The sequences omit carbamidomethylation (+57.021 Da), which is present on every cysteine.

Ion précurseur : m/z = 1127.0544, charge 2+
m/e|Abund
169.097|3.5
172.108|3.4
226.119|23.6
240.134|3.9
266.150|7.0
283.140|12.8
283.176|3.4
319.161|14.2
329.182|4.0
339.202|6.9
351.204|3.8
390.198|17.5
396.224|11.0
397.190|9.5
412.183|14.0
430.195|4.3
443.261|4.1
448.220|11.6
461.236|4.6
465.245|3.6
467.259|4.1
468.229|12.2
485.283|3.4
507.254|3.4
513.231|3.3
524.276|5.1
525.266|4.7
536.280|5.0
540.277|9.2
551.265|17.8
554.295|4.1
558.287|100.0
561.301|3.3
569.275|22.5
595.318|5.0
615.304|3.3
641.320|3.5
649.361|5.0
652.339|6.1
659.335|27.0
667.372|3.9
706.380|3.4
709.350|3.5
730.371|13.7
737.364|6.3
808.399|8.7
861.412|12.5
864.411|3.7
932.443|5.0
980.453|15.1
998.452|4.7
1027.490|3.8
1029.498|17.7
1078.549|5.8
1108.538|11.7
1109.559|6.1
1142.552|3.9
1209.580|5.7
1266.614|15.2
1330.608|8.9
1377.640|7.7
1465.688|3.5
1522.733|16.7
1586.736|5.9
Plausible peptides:
* ASLGPQLGAQGM(ox)PPAMATPAAGDK (prob. 65%)
* ASIGPQLGAQGM(ox)PPAMATPAAGDK (prob. 30%)
Measured neutral mass: 2252.094 Da
Fragment assignments (first sequence):
PA internal 169.097
PQ internal 226.119
PAA internal 240.134
PPA internal 266.150
GPQ internal 283.140
y3 319.161
b4 329.182
PQL internal 339.202
y4 390.198
LGPQ internal 396.224
PPAM internal 397.190
PAAGD internal 412.183
y5 461.236
PQLGA internal 467.259
PPAMA internal 468.229
b6-H2O 536.280
y6-H2O 540.277
b6 554.295
y6 558.287
PPAMAT internal 569.275
PQLGAQ internal 595.318
y7-H2O 641.320
b7-H2O 649.361
y7 659.335
b7 667.372
b8-H2O 706.380
y8 730.371
y9 861.412
y10 932.443
y11 1029.498
y12-H2O 1108.538
y14-CH4SO 1266.614
y14 1330.608
y17-CH4SO 1522.733
y17 1586.736

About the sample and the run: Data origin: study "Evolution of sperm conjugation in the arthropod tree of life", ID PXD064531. Sample conditions: organism: Cuerna striata; material: spermatostyles (pooled from several males); extract: SDS-PAGE gel slice, in-gel tryptic digest; fraction: gel slice 3. Enzyme used for proteolysis: trypsin. Source instrument: Orbitrap Fusion Lumos.